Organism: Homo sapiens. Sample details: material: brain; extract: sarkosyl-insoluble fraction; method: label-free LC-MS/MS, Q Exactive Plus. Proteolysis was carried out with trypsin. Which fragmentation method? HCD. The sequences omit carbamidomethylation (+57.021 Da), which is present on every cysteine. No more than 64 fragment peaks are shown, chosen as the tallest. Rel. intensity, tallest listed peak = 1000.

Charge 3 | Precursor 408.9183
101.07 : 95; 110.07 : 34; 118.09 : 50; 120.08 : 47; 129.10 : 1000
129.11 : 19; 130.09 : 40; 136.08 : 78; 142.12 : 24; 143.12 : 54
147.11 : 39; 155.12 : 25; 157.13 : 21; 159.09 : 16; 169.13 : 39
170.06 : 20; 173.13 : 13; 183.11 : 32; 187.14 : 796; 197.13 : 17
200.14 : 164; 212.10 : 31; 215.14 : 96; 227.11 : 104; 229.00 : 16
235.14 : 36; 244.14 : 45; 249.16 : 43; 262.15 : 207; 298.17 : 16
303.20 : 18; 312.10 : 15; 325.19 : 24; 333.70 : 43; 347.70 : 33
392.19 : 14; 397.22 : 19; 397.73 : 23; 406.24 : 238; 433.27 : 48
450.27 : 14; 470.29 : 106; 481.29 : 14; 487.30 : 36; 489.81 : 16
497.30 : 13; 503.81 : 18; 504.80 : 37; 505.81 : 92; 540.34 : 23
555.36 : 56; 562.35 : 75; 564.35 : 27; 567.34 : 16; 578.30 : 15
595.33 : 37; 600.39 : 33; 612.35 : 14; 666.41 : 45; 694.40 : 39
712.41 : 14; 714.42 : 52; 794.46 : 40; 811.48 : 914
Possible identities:
1. TLAKPNIRNVV (99%)
Modified residues: none | Elemental formula: C54H97N17O15 | Error: -1.6 ppm | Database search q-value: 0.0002 | From protein: Trifunctional enzyme subunit beta, mitochondrial (HADHB, P55084) | Protein positions: 45-55 | Observed mass: 1223.733 Da | Specificity: one end was not made by the enzyme
Explained peaks:
101.07 : 95 "n/a"; 110.07 : 34 "n/a"; 118.09 : 50 "y1"; 120.08 : 47 "n/a"; 129.10 : 1000 "n/a"
129.11 : 19 "n/a"; 130.09 : 40 "n/a"; 136.08 : 78 "n/a"; 142.12 : 24 "n/a"; 143.12 : 54 "n/a"
147.11 : 39 "n/a"; 155.12 : 25 "n/a"; 157.13 : 21 "n/a"; 159.09 : 16 "n/a"; 169.13 : 39 "n/a"
170.06 : 20 "n/a"; 173.13 : 13 "n/a"; 183.11 : 32 "n/a"; 187.14 : 796 "a2"; 197.13 : 17 "b2-H2O"
200.14 : 164 "internal AK"; 212.10 : 31 "internal PN"; 215.14 : 96 "b2"; 227.11 : 104 "n/a"; 229.00 : 16 "n/a"
235.14 : 36 "n/a"; 244.14 : 45 "n/a"; 249.16 : 43 "n/a"; 262.15 : 207 "n/a"; 298.17 : 16 "n/a"
303.20 : 18 "n/a"; 312.10 : 15 "n/a"; 325.19 : 24 "n/a"; 333.70 : 43 "n/a"; 347.70 : 33 "n/a"
392.19 : 14 "n/a"; 397.22 : 19 "n/a"; 397.73 : 23 "y7-NH3++"; 406.24 : 238 "y7++"; 433.27 : 48 "n/a"
450.27 : 14 "n/a"; 470.29 : 106 "y8++"; 481.29 : 14 "internal PNIR"; 487.30 : 36 "y4"; 489.81 : 16 "n/a"
497.30 : 13 "y9-NH3++"; 503.81 : 18 "n/a"; 504.80 : 37 "b9++"; 505.81 : 92 "y9++"; 540.34 : 23 "n/a"
555.36 : 56 "n/a"; 562.35 : 75 "y10++"; 564.35 : 27 "n/a"; 567.34 : 16 "n/a"; 578.30 : 15 "n/a"
595.33 : 37 "internal PNIRN"; 600.39 : 33 "y5"; 612.35 : 14 "n/a"; 666.41 : 45 "n/a"; 694.40 : 39 "internal PNIRNV"
712.41 : 14 "n/a"; 714.42 : 52 "y6"; 794.46 : 40 "n/a"; 811.48 : 914 "y7"